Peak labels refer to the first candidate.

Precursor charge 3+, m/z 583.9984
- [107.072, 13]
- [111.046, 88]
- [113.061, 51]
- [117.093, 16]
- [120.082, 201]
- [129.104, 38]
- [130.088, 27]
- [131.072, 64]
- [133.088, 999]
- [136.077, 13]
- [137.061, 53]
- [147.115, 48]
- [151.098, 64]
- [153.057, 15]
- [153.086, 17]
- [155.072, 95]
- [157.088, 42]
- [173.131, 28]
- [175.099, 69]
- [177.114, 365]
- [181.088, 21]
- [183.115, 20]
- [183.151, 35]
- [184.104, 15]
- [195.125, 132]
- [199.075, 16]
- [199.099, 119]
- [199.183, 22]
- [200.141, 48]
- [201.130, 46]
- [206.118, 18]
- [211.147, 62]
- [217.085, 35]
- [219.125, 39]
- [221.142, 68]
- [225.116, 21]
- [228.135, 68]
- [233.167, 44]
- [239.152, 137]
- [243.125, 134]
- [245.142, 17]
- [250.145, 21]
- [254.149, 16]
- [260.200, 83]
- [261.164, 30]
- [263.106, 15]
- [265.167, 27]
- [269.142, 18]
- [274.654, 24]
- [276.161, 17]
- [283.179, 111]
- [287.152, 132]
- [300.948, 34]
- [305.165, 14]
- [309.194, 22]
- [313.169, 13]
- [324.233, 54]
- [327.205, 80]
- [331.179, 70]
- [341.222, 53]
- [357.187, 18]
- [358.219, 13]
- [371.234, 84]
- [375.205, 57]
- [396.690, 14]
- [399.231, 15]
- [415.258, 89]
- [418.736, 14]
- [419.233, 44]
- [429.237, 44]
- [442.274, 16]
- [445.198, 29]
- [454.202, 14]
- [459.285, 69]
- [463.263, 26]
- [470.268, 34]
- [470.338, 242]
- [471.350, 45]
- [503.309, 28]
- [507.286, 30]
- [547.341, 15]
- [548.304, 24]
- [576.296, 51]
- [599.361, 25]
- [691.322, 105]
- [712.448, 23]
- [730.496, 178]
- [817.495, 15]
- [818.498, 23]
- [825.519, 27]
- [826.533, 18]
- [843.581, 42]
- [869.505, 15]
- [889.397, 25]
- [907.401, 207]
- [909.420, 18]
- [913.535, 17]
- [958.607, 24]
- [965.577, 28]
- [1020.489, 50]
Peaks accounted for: 470.338 -> y4, 907.401 -> b8, 120.082 -> imm. F, 730.496 -> y6, 691.322 -> b6, 260.200 -> y2, 324.233 -> int(LPI), 576.296 -> b5, 1020.489 -> b9, 147.115 -> y1, 843.581 -> y7, 129.104 -> y1-H2O, 445.198 -> b8-H2O²⁺, 130.088 -> y1-NH3, 889.397 -> b8-H2O, 548.304 -> a5, 958.607 -> y8, 454.202 -> b8²⁺, 396.690 -> b7²⁺, 358.219 -> int(FLP)
Candidate: GRTNFDTDLFLPIIK, 0.99
Modified residues: none; Molecular formula: C81H128N20O23; Calculated monoisotopic mass: 1748.9461 Da; Explained intensity: 24%; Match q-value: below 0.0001; Neutral mass: 1748.973 Da

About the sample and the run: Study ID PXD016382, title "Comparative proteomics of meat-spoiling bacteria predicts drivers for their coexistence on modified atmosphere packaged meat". Conditions of this sample: material: bacterial cells; medium: meat simulation medium; time: exponential growth phase. Proteins were cut into peptides with trypsin. Which instrument and fragmentation? Q Exactive HF-X and HCD.